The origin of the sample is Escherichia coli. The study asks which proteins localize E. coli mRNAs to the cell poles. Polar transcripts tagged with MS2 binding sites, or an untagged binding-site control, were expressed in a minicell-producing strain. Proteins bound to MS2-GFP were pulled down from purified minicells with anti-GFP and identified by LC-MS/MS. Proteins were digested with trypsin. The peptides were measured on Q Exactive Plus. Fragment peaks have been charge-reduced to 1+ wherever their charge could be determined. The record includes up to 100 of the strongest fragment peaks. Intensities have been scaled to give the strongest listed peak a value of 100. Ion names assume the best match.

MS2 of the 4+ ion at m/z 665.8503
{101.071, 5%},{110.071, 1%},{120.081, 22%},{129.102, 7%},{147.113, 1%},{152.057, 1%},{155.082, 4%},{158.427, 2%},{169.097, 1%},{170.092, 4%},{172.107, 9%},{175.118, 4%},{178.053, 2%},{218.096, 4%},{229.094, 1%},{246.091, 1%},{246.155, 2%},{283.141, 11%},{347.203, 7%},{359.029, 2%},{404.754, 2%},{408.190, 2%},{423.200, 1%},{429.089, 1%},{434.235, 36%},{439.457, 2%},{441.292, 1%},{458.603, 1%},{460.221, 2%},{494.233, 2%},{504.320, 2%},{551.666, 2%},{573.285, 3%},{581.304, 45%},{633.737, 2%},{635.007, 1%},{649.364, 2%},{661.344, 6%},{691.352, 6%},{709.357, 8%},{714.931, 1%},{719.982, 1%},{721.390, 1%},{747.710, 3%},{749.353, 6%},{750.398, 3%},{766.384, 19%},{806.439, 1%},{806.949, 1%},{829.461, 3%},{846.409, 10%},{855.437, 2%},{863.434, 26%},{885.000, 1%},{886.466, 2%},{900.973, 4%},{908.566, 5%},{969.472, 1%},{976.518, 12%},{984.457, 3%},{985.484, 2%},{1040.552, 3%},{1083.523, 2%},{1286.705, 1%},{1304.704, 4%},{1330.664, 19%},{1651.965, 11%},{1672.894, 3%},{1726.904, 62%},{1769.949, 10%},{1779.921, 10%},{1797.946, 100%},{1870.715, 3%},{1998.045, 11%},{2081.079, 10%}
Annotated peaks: immonium Q = 101.071; immonium H = 110.071; immonium F = 120.081; internal-PG = 155.082; internal-AP = 169.097; y1 = 175.118; y2 = 246.155; internal-PGQ = 283.141; y3 = 347.203; internal-HGLD = 423.200; y4 = 434.235; y11-NH3(2+) = 573.285; y5 = 581.304; prec-H2O(4+) = 661.344; y6-H2O = 691.352; y6 = 709.357; b13(2+) = 721.390; y7-NH3 = 749.353; y7 = 766.384; b15(2+) = 806.439; y8-NH3 = 846.409; b16-NH3(2+) = 855.437; y8 = 863.434; b19(2+) = 976.518; b20(2+) = 1040.552; b12-H2O = 1286.705; b12 = 1304.704; b16 = 1726.904; a17 = 1769.949; b17-H2O = 1779.921; b17 = 1797.946
Top hit: KLGLTNTTFQTVHGLDAPGQFSTAR
Confidence: 99%
Modifications: none | Monoisotopic mass: 2659.3718 Da | Precursor mass error: +0.1 ppm | Explained intensity: 75% | Observed mass: 2659.372 Da | Order not fixed by the main ion series: K1-V12, G14-L15